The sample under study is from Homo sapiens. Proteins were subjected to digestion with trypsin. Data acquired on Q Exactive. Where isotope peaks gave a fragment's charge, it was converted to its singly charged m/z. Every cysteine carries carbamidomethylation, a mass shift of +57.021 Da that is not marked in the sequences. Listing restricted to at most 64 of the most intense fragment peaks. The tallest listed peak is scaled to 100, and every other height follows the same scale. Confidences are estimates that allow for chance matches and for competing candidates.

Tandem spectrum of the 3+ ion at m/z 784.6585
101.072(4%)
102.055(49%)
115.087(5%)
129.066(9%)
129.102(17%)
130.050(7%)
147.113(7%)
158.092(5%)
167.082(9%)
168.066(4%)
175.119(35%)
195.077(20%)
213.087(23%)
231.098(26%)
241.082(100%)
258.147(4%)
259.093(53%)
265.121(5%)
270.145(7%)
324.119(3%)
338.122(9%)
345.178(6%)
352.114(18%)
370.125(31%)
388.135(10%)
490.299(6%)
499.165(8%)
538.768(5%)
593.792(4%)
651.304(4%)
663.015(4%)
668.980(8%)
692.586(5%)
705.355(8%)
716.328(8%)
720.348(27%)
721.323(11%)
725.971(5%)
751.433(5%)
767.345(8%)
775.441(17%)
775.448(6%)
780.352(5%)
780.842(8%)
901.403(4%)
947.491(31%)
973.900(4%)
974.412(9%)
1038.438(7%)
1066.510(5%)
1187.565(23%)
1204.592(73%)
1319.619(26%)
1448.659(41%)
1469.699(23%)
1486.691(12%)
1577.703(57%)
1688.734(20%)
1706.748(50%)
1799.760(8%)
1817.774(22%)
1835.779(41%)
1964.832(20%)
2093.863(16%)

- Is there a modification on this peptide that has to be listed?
  No, nothing to report.

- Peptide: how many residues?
  The peptide is 19 residues long.

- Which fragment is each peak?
  175.119: y1 +R, 490.299: y4 +TTI, 775.441: y6 +RE, 947.491: y8 +GD, 538.768: y9²⁺ +E, 1204.592: y10 +Q, 1319.619: y11 +D, 1448.659: y12 +E, 1577.703: y13 +E, 1706.748: y14 +E, 1835.779: y15 +E, 1964.832: y16 +E, 2093.863: y17 +E, 259.093: b2 +EE, 388.135: b3 +E, 158.092: y1-NH3, 1187.565: y10-NH3, 593.792: y10-H2O²⁺, 651.304: y11-H2O²⁺, 780.352: y13-H2O²⁺, 780.842: y13-NH3²⁺, 1688.734: y14-H2O, 1817.774: y15-H2O, 974.412: y16-NH3²⁺, 1038.438: y17-H2O²⁺, 241.082: b2-H2O, 370.125: b3-H2O, 499.165: b4-H2O, 102.055: a1, 231.098: a2, 101.072: imm. Q

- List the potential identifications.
  EEEEEEEEDQEGDRETTIR - very high, 99%

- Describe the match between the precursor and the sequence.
  A theoretical m/z of 784.6580 puts the error at +0.7 ppm.